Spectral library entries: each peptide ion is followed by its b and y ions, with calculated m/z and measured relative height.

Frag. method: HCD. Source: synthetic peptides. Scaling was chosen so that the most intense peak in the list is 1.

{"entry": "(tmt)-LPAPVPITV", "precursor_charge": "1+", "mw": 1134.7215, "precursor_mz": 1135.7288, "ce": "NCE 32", "data": [[219.134, 0.11, "y2+"], [332.218, 0.01, "y3+"], [343.254, 1.00, "b1+"], [429.271, 0.57, "y4+"], [440.307, 0.13, "b2+"], [511.344, 0.52, "b3+"], [528.339, 0.01, "y5+"], [608.397, 0.07, "b4+"], [625.392, 0.12, "y6+"], [696.429, 0.02, "y7+"], [707.465, 0.49, "b5+"], [793.482, 0.15, "y8+"], [917.602, 0.06, "b7+"], [1018.650, 0.02, "b8+"]]}

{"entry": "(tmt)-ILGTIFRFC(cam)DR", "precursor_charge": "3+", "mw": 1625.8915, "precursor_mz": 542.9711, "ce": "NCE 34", "data": [[175.119, 1.00, "y1+"], [290.146, 0.03, "y2+"], [299.126, 0.03, "y4++"], [343.254, 0.16, "b1+"], [377.177, 0.01, "y5++"], [450.177, 0.08, "y3+"], [450.711, 0.04, "y6++"], [456.338, 0.08, "b2+"], [507.253, 0.02, "y7++"], [513.360, 0.12, "b3+"], [515.834, 0.19, "b7++"], [557.777, 0.01, "y8++"], [586.287, 0.08, "y9++"], [589.368, 0.03, "b8++"], [597.245, 0.25, "y4+"], [614.407, 0.40, "b4+"], [642.830, 0.23, "y10++"], [669.384, 0.06, "b9++"], [726.897, 0.99, "b10++"], [874.560, 0.02, "b6+"]]}

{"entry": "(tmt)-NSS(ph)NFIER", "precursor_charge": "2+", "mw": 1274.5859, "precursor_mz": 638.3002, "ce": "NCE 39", "data": [[175.119, 1.00, "y1+"], [304.162, 0.14, "y2+"], [344.213, 0.29, "b1+"], [417.246, 0.10, "y3+"], [431.245, 0.10, "b2+"], [564.314, 0.06, "y4+"], [678.357, 0.10, "y5+"], [712.286, 0.02, "b4+"], [859.355, 0.04, "b5+"]]}

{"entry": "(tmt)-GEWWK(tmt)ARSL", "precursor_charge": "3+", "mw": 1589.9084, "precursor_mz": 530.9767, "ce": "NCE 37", "data": [[132.102, 0.10, "y1+"], [219.134, 0.23, "y2+"], [287.192, 0.08, "b1+"], [375.235, 0.06, "y3+"], [402.269, 0.04, "y5++"], [416.234, 0.51, "b2+"], [446.272, 0.13, "y4+"], [495.308, 0.10, "y6++"], [573.329, 1.00, "b5++"], [588.348, 0.34, "y7++"], [602.314, 0.33, "b3+"], [608.848, 0.33, "b6++"], [652.869, 0.10, "y8++"], [730.414, 0.01, "b8++"], [788.393, 0.05, "b4+"], [803.530, 0.04, "y5+"]]}

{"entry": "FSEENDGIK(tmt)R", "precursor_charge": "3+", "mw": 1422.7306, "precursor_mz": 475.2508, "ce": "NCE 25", "data": [[175.119, 0.03, "y1+"], [235.108, 0.11, "b2+"], [266.692, 0.01, "y2++"], [351.745, 0.11, "y4++"], [409.258, 0.01, "y5++"], [466.280, 0.10, "y6++"], [530.801, 0.22, "y7++"], [595.322, 0.77, "y8++"], [638.838, 1.00, "y9++"]]}

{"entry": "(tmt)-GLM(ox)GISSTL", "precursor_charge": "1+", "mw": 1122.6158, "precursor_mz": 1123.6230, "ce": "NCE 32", "data": [[233.150, 0.04, "y2+"], [287.192, 0.38, "b1+"], [400.276, 1.00, "b2+"], [407.214, 0.03, "y4+"], [547.311, 0.41, "b3+"], [604.333, 0.49, "b4+"], [717.417, 0.60, "b5+"], [724.355, 0.01, "y7+"], [804.449, 0.32, "b6+"], [891.481, 0.23, "b7+"], [992.528, 0.15, "b8+"]]}

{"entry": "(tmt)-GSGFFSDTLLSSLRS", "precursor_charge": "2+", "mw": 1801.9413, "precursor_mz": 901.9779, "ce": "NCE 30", "data": [[262.151, 0.06, "y2+"], [287.192, 0.17, "b1+"], [374.224, 0.18, "b2+"], [375.235, 0.08, "y3+"], [431.245, 0.12, "b3+"], [462.267, 0.08, "y4+"], [549.299, 0.16, "y5+"], [578.314, 0.24, "b4+"], [662.383, 0.08, "y6+"], [725.382, 0.17, "b5+"], [775.467, 0.06, "y7+"], [812.414, 0.06, "b6+"], [849.457, 0.62, "b14++"], [876.515, 1.00, "y8+"], [927.441, 0.89, "b7+"], [991.542, 0.07, "y9+"], [1028.489, 0.12, "b8+"], [1078.574, 0.10, "y10+"], [1141.573, 0.14, "b9+"], [1225.642, 0.09, "y11+"], [1254.657, 0.12, "b10+"], [1341.689, 0.03, "b11+"], [1372.711, 0.03, "y12+"], [1429.732, 0.05, "y13+"], [1516.764, 0.03, "y14+"]]}

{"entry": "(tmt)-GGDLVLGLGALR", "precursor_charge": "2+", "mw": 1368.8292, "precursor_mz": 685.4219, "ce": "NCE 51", "data": [[175.119, 0.39, "y1+"], [287.192, 0.05, "b1+"], [288.203, 0.04, "y2+"], [344.213, 0.05, "b2+"], [359.240, 0.02, "y3+"], [416.262, 0.04, "y4+"], [459.240, 1.00, "b3+"], [529.346, 0.02, "y5+"], [572.324, 0.55, "b4+"], [586.367, 0.04, "y6+"], [671.393, 0.34, "b5+"], [699.451, 0.03, "y7+"], [784.477, 0.07, "b6+"], [798.520, 0.02, "y8+"], [841.498, 0.12, "b7+"], [911.604, 0.07, "y9+"], [1011.604, 0.01, "b9+"]]}

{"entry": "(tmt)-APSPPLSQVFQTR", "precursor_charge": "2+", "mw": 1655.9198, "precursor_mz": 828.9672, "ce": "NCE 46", "data": [[175.119, 0.50, "y1+"], [276.167, 0.11, "y2+"], [301.207, 1.00, "b1+"], [398.260, 0.15, "b2+"], [404.225, 0.09, "y3+"], [485.292, 0.59, "b3+"], [538.298, 0.01, "y9++"], [551.294, 0.16, "y4+"], [582.345, 0.01, "b4+"], [586.825, 0.02, "y10++"], [650.362, 0.12, "y5+"], [778.421, 0.08, "y6+"], [792.482, 0.07, "b6+"], [865.453, 0.22, "y7+"], [879.514, 0.06, "b7+"], [978.537, 0.10, "y8+"], [1007.572, 0.04, "b8+"], [1075.589, 0.18, "y9+"], [1172.642, 0.10, "y10+"], [1259.674, 0.03, "y11+"], [1356.727, 0.09, "y12+"]]}

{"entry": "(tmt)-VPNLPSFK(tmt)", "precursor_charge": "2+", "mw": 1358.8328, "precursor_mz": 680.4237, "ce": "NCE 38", "data": [[329.239, 1.00, "b1+"], [354.218, 0.04, "y4++"], [376.276, 0.17, "y1+"], [410.760, 0.01, "y5++"], [426.291, 0.01, "b2+"], [516.308, 0.02, "y7++"], [523.344, 0.08, "y2+"], [540.334, 0.08, "b3+"], [610.376, 0.05, "y3+"], [653.418, 0.07, "b4+"], [707.429, 0.52, "y4+"], [820.513, 0.07, "y5+"], [934.556, 0.03, "y6+"], [1031.609, 0.36, "y7+"]]}

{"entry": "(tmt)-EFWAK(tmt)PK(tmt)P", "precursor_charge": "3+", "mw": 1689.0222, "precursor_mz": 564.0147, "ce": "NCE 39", "data": [[116.071, 0.04, "y1+"], [359.213, 0.42, "b1+"], [464.323, 0.20, "y4++"], [473.328, 0.12, "y2+"], [499.842, 0.22, "y5++"], [506.281, 0.30, "b2+"], [560.831, 0.76, "b5++"], [570.381, 1.00, "y3+"], [592.881, 0.22, "y6++"], [609.358, 0.04, "b6++"], [666.416, 0.33, "y7++"], [692.361, 0.20, "b3+"], [763.398, 0.21, "b4+"], [927.639, 0.04, "y4+"], [998.676, 0.04, "y5+"], [1120.656, 0.06, "b5+"]]}

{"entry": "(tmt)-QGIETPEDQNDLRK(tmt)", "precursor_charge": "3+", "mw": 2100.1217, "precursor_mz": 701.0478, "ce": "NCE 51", "data": [[266.692, 0.04, "y2++"], [323.234, 0.22, "y3++"], [358.229, 0.65, "b1+"], [376.276, 0.65, "y1+"], [415.250, 1.00, "b2+"], [501.798, 0.04, "y6++"], [528.334, 0.48, "b3+"], [532.377, 0.03, "y2+"], [645.461, 0.20, "y3+"], [657.377, 0.49, "b4+"], [672.359, 0.01, "y9++"], [758.425, 0.10, "b5+"], [1002.589, 0.03, "y6+"], [1099.547, 0.02, "b8+"], [1117.616, 0.01, "y7+"], [1343.712, 0.01, "y9+"]]}

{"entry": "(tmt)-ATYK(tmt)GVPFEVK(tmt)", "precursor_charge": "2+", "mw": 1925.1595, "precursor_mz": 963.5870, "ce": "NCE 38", "data": [[301.207, 0.23, "b1+"], [376.276, 0.63, "y1+"], [402.255, 0.23, "b2+"], [475.344, 0.38, "y2+"], [490.302, 0.06, "b5++"], [539.837, 0.14, "b6++"], [565.318, 0.12, "b3+"], [588.363, 0.02, "b7++"], [604.387, 0.14, "y3+"], [661.897, 0.05, "b8++"], [681.431, 0.04, "y8++"], [726.419, 0.13, "b9++"], [751.455, 0.05, "y4+"], [762.963, 0.06, "y9++"], [775.953, 0.03, "b10++"], [813.487, 0.08, "y10++"], [848.508, 1.00, "y5+"], [922.576, 0.35, "b4+"], [947.576, 0.05, "y6+"], [979.598, 0.53, "b5+"], [1004.598, 0.18, "y7+"], [1078.666, 0.46, "b6+"], [1322.787, 0.04, "b8+"], [1361.856, 0.04, "y8+"], [1451.830, 0.09, "b9+"], [1550.898, 0.03, "b10+"]]}

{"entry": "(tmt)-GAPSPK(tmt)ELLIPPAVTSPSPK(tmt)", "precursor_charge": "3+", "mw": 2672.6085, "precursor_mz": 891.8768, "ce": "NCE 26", "data": [[358.229, 0.02, "b2+"], [473.328, 0.03, "y2+"], [563.337, 0.02, "b7++"], [605.356, 0.59, "y10++"], [619.879, 0.04, "b8++"], [657.413, 0.06, "y4+"], [661.898, 0.02, "y11++"], [676.421, 0.21, "b9++"], [732.963, 1.00, "b10++"], [744.445, 0.02, "y5+"], [781.490, 0.04, "b11++"], [845.493, 0.04, "y6+"], [865.534, 0.02, "b13++"], [915.069, 0.03, "b14++"], [944.561, 0.01, "y7+"], [965.593, 0.01, "b15++"], [1009.109, 0.02, "b16++"], [1112.651, 0.03, "y9+"], [1209.704, 0.20, "y10+"], [1351.835, 0.01, "b9+"], [1464.919, 0.07, "b10+"]]}